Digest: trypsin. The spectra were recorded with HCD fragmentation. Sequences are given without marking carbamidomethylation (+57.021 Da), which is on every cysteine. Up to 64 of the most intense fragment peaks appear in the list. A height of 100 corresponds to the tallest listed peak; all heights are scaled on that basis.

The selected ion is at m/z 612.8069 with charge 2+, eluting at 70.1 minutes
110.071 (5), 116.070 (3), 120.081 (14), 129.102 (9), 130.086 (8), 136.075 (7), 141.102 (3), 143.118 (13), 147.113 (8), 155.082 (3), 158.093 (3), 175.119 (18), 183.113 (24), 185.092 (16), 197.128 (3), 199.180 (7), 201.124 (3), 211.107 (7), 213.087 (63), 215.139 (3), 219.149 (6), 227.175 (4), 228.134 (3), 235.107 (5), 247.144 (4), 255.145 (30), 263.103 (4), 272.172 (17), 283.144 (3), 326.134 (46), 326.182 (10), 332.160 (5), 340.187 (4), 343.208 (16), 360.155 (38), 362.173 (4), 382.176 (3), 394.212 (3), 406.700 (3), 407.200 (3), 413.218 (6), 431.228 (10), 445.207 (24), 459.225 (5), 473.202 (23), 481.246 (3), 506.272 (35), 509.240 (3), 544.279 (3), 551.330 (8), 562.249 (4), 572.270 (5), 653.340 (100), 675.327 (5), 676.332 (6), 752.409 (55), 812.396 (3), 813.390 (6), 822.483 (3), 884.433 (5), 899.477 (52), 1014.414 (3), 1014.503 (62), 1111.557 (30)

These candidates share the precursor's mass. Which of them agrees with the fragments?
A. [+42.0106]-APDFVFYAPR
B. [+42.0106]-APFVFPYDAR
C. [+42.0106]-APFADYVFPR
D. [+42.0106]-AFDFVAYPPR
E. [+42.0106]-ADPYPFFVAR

Option A.

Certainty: 99%
Fragment ions: 653.340 y5, 213.087 internal-PD, 1014.503 y8, 752.409 y6, 899.477 y7, 326.134 b3, 360.155 internal-PDF, 506.272 y4, 1111.557 y9, 255.145 y2-17, 445.207 a4, 183.113 a2, 473.202 b4, 175.119 y1, 272.172 y2, 343.208 y3, 185.092 internal-PD-28, 120.081 imm. F, 326.182 y3-17, 211.107 b2, 136.075 imm. Y, 219.149 internal-FV-28, 332.160 internal-YAP, 235.107 internal-YA, 459.225 internal-PDFV, 572.270 b5, 247.144 internal-FV, 263.103 internal-DF, 362.173 internal-DFV, 509.240 internal-DFVF, 382.176 internal-FYA, 544.279 a5, 158.093 y1-17, 481.246 internal-VFYA, 394.212 internal-FVF